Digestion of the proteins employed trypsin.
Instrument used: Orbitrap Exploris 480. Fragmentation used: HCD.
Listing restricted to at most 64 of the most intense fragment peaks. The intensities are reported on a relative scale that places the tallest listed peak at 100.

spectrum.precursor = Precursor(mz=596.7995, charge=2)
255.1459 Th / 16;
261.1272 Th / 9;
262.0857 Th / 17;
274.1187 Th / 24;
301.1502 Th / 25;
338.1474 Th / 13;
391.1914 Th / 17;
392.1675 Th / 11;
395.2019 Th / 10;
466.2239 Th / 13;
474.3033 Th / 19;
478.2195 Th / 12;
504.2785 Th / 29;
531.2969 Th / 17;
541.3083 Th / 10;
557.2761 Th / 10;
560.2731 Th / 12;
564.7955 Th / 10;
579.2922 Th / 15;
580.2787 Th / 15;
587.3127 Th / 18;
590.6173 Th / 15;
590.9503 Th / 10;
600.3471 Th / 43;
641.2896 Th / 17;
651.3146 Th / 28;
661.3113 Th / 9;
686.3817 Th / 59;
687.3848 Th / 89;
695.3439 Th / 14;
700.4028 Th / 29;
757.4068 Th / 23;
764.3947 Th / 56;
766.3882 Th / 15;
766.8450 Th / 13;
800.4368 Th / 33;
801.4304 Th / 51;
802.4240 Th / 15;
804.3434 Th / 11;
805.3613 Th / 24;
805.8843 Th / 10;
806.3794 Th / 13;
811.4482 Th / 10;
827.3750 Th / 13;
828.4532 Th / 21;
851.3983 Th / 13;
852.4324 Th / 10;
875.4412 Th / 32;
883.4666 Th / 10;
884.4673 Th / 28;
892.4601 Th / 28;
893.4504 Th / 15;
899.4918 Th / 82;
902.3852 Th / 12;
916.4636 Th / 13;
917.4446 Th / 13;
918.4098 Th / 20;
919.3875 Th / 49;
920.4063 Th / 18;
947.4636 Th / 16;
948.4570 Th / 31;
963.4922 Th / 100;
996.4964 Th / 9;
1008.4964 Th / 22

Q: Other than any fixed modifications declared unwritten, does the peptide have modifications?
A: The answer is yes: oxidation on M6.

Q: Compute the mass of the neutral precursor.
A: The expression (m/z − 1.00728) × 2 evaluates to 1191.584 Da.

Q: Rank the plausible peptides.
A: TQAQLM[+15.9949]LTDR - strong

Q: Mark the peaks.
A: 963.4922 is y8 | 899.4918 is y8-CH4SO | 764.3947 is y6 | 875.4412 is y7-NH3 | 700.4028 is y6-CH4SO | 504.2785 is y4 | 892.4601 is y7 | 651.3146 is y5 | 301.1502 is b3 | 828.4532 is y7-CH4SO | 587.3127 is y5-CH4SO | 391.1914 is y3 | 802.4240 is b7

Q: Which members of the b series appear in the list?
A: b3 and b7.

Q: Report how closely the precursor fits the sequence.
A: The calculated m/z equals 596.8032; accordingly, the error equals -6.1 ppm.

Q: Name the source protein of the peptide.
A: histidine kinase (BHS09_03080, A0AAE6FW30), residues 472 to 481; number of other genes with the same peptide: 1.

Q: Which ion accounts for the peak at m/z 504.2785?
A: What appears at m/z 504.2785 is y4, namely the last 4 residues (LTDR), charge 1+.